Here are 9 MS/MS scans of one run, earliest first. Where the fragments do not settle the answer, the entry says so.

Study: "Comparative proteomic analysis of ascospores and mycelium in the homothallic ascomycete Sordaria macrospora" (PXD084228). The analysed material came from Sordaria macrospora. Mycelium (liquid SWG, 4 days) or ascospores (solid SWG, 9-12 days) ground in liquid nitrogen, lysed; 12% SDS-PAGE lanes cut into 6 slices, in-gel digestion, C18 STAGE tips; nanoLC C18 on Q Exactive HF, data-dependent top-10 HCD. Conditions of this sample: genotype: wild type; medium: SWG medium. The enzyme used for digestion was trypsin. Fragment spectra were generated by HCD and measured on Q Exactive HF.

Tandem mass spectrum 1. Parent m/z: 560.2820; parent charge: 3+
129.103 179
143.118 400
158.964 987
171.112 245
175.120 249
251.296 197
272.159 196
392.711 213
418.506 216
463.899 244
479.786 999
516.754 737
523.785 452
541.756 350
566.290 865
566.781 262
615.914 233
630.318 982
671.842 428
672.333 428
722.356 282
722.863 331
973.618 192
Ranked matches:
1) GLTM[Oxidation]QVAVERDETGR selected as M+1 (good)
Explained intensity: 38%
Order taken from the database: G1-L2, A7-G14
Assigned peaks: y1 +R at 175.120 | y9++ at 516.754 | y10++ +V at 566.290 | y11++ +Q at 630.318 | b2 +GL at 171.112 | b3 +T at 272.159 | a2 at 143.118

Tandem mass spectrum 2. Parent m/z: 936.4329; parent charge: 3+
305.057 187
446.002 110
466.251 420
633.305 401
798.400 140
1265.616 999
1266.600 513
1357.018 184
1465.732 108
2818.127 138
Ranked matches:
1) N[Deamidated]QNQNQAQDQTASIPQNQGFQPGHR (speculative)
2) NQNQN[Deamidated]QAQDQTASIPQNQGFQPGHR (speculative)
3) NQN[Deamidated]QNQAQDQTASIPQNQGFQPGHR (speculative)
4) NQNQNQAQDQTASIPQNQGFQPGHR selected as M+1 (speculative)
Deamidation and a 13C precursor both add about 1 Da.
Assigned peaks under the best match: y4 at 466.251 | y7 +GFQ at 798.400 | y11 at 1265.616 | y11++ at 633.305 | y13 +SI at 1465.732

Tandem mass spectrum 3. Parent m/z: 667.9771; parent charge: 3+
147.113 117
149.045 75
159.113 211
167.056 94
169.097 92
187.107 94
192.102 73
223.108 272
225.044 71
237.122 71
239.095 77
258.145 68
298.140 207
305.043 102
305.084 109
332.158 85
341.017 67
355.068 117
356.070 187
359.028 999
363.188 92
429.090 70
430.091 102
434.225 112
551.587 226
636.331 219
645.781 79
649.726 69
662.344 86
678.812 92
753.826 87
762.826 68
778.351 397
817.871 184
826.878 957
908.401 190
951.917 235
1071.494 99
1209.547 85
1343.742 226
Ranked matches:
1) VSYPAEFHSQTAVEASEK plus a sodium ion in place of a proton (+21.982 Da), site not determined (tentative)
Assigned peaks: y1 +K at 147.113 | y3 +SE at 363.188 | y4 +A at 434.225 | y10 at 1071.494 | y14++ at 778.351 | y15++ +P at 826.878 | y15+++ at 551.587 | y16++ +Y at 908.401 | y17++ +S at 951.917 | b2 +VS at 187.107 | y2-H2O at 258.145 | y15-H2O++ at 817.871 | b2-H2O at 169.097 | b3-H2O at 332.158 | a2 at 159.113 | internal PAE at 298.140

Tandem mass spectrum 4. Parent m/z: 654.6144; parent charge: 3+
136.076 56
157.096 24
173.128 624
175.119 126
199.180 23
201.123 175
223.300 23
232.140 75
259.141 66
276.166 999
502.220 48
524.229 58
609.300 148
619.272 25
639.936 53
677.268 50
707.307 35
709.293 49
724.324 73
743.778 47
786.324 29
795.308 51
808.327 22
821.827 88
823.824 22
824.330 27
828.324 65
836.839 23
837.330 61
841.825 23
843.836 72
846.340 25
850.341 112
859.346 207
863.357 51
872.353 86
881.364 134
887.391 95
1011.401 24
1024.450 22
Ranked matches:
1) TVAGTDQAGVHYDFADTR with a calcium ion in place of two protons (+37.947 Da); the site is not settled (tentative)
Assigned peaks: y1 +R at 175.119 | y2 +T at 276.166 | y5 +FAD at 609.300 | y6 +D at 724.324 | y7 +Y at 887.391 | y8 +H at 1024.450 | y16++ at 881.364 | b2 +TV at 201.123 | b13++ at 677.268 | b15++ +FA at 786.324 | b16++ +D at 843.836 | y2-NH3 at 259.141 | y6-NH3 at 707.307 | y14-H2O++ at 808.327 | y15-H2O++ at 836.839 | y15-NH3++ at 837.330 | y16-H2O++ at 872.353 | a2 at 173.128 | internal GV at 157.096 | immonium Y at 136.076

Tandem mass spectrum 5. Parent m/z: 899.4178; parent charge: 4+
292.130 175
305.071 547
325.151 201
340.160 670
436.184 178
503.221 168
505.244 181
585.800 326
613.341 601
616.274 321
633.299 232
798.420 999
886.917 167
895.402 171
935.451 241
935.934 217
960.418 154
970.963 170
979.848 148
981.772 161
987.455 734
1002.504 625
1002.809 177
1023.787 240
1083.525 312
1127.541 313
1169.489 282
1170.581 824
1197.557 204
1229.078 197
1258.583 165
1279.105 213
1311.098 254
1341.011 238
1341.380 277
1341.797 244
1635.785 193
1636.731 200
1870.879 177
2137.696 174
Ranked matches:
1) GNLGYQPNQYGM[Oxidation]SPQAPHGYASSPAGFGQSTLHR selected as M+3 (fair)
2) GNLGYQPN[Deamidated]QYGM[Oxidation]SPQAPHGYASSPAGFGQSTLHR selected as M+2 (speculative)
Deamidation and a 13C precursor both add about 1 Da.
Assigned peaks under the best match: y5 at 613.341 | y7 +GQ at 798.420 | y9 +GF at 1002.504 | y11 +PA at 1170.581 | y11++ at 585.800 | y16 at 1635.785 | y17++ +H at 886.917 | y18++ +P at 935.451 | y19++ +A at 970.963 | y21++ +PQ at 1083.525 | y24++ +GM[Oxidation]S at 1229.078 | b5 at 505.244 | b6 +Q at 633.299 | b4-NH3 at 325.151 | b6-NH3 at 616.274 | internal YQ at 292.130 | internal QPN at 340.160 | internal YQPN at 503.221

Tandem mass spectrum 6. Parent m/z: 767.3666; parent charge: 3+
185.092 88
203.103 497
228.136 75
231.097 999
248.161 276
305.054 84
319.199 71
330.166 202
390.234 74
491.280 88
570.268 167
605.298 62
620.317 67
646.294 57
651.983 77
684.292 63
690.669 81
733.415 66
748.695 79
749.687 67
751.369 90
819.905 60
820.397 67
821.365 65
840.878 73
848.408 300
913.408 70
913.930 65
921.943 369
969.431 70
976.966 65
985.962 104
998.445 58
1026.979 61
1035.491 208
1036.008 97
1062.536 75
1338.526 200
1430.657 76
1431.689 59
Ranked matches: unknown

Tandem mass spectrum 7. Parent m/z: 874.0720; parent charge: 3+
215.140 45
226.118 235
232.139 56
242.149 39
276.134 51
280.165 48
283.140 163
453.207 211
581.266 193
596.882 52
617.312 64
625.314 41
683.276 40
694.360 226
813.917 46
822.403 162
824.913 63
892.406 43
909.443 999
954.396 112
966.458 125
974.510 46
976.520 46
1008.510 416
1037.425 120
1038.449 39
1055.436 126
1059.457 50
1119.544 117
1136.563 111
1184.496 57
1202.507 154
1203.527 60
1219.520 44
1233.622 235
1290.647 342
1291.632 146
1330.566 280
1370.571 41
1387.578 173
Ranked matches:
1) VGDPFH[Carbamidomethyl]DETFQGPQVSQLQYDR (speculative)
2) [Carbamidomethyl]-VGDPFHDETFQGPQVSQLQYDR (speculative)
3) VGDPFHD[Carbamidomethyl]ETFQGPQVSQLQYDR (speculative)
4) VGD[Carbamidomethyl]PFHDETFQGPQVSQLQYDR (speculative)
The peaks do not settle the modification site.
Assigned peaks under the best match: y3 +YDR at 453.207 | y4 +Q at 581.266 | y5 +L at 694.360 | y6 +Q at 822.403 | y7 +S at 909.443 | y8 +V at 1008.510 | y9 +Q at 1136.563 | y10 +P at 1233.622 | y10++ at 617.312 | y11 +G at 1290.647 | b8 at 954.396 | b9 +T at 1055.436 | b10 +F at 1202.507 | b11 +Q at 1330.566 | b12 +G at 1387.578 | y7-NH3 at 892.406 | y9-NH3 at 1119.544 | y14-H2O++ at 824.913 | b9-H2O at 1037.425 | b10-H2O at 1184.496 | b12-NH3 at 1370.571 | internal PQ at 226.118 | internal QL at 242.149 | internal FQ at 276.134 | internal QGP at 283.140 | internal PFH[Carbamidomethyl]DE at 683.276

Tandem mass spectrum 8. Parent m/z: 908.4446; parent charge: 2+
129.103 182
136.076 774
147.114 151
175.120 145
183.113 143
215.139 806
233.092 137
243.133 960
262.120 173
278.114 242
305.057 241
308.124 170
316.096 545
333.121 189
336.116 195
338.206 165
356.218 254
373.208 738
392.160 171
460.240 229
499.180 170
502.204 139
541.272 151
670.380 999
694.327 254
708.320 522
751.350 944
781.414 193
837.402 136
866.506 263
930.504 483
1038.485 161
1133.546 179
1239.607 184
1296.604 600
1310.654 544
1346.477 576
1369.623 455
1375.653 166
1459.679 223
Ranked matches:
1) YNNIADLEEVLEAHGK selected as M+1 (fair)
Assigned peaks: y1 +K at 147.114 | y5 at 541.272 | y11 at 1239.607 | y12 +A at 1310.654 | b2 +YN at 278.114 | b3 +N at 392.160 | y1-H2O at 129.103 | immonium Y at 136.076

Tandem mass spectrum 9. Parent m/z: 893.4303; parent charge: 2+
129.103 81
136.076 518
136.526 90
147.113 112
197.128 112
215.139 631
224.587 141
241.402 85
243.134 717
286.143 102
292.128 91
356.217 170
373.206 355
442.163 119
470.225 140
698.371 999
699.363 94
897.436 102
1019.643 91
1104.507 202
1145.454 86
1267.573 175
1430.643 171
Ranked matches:
1) ELLYYDYQPLS[Formyl]PEK (good)
Mass error: -2.7 ppm
Explained intensity: 83%
Order taken from the database: E1-L2, D6-Q8, P9-S11, P12-E13
Assigned peaks: y1 +K at 147.113 | y3 +PE at 373.206 | y6 +PLS[Formyl] at 698.371 | y9 +DYQ at 1104.507 | y10 +Y at 1267.573 | y11 +Y at 1430.643 | b2 +EL at 243.134 | b3 +L at 356.217 | y1-H2O at 129.103 | y4-H2O at 470.225 | a2 at 215.139 | internal YQ at 292.128 | internal YYD at 442.163 | immonium Y at 136.076